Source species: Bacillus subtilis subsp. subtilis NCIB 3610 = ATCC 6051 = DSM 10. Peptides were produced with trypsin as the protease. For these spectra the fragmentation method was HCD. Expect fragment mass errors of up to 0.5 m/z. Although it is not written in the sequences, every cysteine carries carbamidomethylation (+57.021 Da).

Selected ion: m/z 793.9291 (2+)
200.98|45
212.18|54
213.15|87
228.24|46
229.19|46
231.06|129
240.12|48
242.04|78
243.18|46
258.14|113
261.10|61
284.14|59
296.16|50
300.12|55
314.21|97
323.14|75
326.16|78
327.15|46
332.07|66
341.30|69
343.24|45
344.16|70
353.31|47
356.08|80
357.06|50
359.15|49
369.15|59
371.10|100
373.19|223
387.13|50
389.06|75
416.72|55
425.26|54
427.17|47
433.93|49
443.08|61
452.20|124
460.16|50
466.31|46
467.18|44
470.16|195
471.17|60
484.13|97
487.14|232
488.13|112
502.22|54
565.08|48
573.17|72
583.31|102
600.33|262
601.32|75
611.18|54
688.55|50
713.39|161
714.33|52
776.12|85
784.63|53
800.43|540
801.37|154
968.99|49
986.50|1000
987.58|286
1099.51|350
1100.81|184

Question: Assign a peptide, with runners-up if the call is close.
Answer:
* VGTTEIWSIINPTR (confidence 0.99)

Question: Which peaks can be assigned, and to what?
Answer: 240.12 b3-H2O | 258.14 b3 | 356.08 y3-NH3 | 359.15 b4 | 373.19 y3 | 460.16 a5 | 470.16 b5-H2O or y4-NH3 | 487.14 y4 | 583.31 b6-H2O or y5-NH3 | 600.33 y5 | 601.32 b6 | 713.39 y6 | 714.33 y6 M+1 | 800.43 y7 | 801.37 y7 M+1 | 986.50 y8 | 1099.51 y9

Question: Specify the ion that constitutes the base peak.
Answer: m/z 986.50 corresponds to y8, i.e. the last 8 residues (WSIINPTR), charge 1+.